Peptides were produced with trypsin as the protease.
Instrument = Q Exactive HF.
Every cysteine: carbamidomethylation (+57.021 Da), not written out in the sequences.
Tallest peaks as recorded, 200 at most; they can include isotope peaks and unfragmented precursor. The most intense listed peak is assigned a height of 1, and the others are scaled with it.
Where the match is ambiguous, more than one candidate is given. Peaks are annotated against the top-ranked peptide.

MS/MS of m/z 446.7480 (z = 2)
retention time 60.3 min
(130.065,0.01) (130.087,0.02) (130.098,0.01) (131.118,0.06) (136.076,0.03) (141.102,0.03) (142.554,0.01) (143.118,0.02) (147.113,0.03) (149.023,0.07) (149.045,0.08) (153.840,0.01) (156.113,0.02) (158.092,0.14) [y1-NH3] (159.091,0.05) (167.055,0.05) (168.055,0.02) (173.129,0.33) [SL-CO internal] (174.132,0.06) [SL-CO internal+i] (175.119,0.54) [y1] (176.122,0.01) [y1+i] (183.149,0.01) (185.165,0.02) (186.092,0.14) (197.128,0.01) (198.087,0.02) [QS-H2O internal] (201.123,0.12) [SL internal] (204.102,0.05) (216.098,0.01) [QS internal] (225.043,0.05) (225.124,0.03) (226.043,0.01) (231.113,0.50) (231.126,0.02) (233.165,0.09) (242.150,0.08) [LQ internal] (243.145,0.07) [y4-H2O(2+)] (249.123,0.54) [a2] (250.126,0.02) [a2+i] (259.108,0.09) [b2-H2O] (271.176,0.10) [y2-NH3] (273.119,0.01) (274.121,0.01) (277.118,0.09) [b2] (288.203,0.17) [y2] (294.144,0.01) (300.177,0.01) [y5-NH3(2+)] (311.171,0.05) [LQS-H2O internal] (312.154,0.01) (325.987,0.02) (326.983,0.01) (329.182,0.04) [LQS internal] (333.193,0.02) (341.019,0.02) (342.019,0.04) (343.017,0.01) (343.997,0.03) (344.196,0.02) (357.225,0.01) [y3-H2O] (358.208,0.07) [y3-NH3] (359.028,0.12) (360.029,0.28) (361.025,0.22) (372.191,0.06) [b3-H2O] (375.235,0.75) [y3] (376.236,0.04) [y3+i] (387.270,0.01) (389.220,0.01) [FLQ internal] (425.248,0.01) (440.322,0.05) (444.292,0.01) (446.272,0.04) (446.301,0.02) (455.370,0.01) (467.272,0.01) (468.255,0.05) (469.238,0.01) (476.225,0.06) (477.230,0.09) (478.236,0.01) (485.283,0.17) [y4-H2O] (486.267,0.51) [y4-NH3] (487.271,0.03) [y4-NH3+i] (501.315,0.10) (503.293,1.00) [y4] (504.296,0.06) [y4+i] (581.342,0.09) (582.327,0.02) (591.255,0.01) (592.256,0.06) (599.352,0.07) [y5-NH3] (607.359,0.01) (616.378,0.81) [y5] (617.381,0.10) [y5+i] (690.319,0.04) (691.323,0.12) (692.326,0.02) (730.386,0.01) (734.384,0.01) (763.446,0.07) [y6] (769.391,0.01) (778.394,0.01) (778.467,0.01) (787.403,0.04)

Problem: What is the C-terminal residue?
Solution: Arginine (R).

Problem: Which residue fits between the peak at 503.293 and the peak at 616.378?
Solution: The distance between the peaks is 113.085, which fits the residue mass of leucine or isoleucine (L/I), 113.084.

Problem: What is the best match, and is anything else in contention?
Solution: EFLQSLR
Confidence: high